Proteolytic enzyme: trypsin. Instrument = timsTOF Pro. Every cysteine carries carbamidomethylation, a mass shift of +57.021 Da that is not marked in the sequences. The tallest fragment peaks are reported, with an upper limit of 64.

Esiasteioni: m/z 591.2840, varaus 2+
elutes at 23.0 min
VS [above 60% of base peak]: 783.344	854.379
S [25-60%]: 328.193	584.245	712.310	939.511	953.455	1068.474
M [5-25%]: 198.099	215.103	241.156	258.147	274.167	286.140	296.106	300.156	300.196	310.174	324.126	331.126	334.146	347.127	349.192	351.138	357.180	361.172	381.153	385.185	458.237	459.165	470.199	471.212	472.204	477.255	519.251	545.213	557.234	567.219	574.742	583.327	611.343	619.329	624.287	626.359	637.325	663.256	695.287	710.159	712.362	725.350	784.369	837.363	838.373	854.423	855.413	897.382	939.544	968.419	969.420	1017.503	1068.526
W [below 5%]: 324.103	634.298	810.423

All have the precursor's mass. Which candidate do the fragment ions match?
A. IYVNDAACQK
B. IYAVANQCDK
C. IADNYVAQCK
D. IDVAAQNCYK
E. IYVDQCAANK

D, that is, IDVAAQNCYK.

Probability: 99%
What each peak is:
y6: 783.344
y7: 854.379
y5: 712.310
y8: 953.455
y4: 584.245
y9: 1068.474
b3: 328.193
y2: 310.174
internal DVA: 286.140
y3: 470.199
internal CY-CO: 296.106
y5-NH3: 695.287
y7-NH3 13C: 838.373
y7-NH3: 837.363
a3: 300.196
internal DV: 215.103
y4-NH3: 567.219
b7: 712.362
internal CY: 324.103